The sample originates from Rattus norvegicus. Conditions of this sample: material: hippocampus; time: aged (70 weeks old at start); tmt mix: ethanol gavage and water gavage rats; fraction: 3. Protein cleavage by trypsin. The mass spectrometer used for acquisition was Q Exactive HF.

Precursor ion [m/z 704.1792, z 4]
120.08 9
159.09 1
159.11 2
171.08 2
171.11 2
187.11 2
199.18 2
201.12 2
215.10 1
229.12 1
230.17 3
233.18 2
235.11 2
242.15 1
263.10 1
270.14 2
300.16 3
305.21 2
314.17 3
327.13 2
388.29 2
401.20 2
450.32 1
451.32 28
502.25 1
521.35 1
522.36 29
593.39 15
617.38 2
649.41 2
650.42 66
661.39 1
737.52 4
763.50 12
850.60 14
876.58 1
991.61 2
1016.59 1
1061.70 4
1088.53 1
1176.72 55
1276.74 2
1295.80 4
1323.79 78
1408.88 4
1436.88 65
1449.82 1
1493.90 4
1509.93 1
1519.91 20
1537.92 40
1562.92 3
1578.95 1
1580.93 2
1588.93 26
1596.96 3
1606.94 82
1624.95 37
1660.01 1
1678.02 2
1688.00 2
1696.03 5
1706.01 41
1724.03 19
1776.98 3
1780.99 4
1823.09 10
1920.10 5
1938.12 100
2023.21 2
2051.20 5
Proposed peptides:
1. [TMTpro]-K[TMTpro]LPNDFLTSVVDLIGAAK[TMTpro], probability 0.99
Precursor error: -0.3 ppm | Intensity explained: 91% | Source protein: Connector enhancer of kinase suppressor of ras 2 (Cnksr2, Q9Z1T4) | Residues: 119-136 | Observed mass: 2812.688 Da | Stretches of unproven order: P3-N4
Explained peaks: 1938.12 (b12) | 1606.94 (b9-H2O) | 1323.79 (b6) | 650.42 (y4) | 1436.88 (b7) | 1176.72 (b5) | 1706.01 (b10-H2O) | 1537.92 (b8) | 1624.95 (b9) | 522.36 (y2) | 451.32 (y1) | 1519.91 (b8-H2O) | 1724.03 (b10) | 593.39 (y3) | 850.60 (b2) | 763.50 (y5) | 1823.09 (b11) | 120.08 (immonium F) | 1920.10 (b12-H2O) | 1696.03 (a10) | 2051.20 (b13) | 1295.80 (a6) | 1408.88 (a7) | 1061.70 (b4) | 737.52 (b1) | 1596.96 (a9) | 314.17 (internal-VVD) | 305.21 (intact tag) | 159.11 (internal-SV-CO) | 187.11 (internal-SV) | 201.12 (internal-DL-CO) | 235.11 (internal-DF-CO) | 171.11 (internal-IG) | 401.20 (internal-SVVD) | 991.61 (y7) | 327.13 (internal-PND) | 2023.21 (a13) | 1509.93 (a8) | 215.10 (internal-VD) | 876.58 (y6) | 229.12 (internal-DL) | 242.15 (internal-IGA) | 263.10 (internal-DF)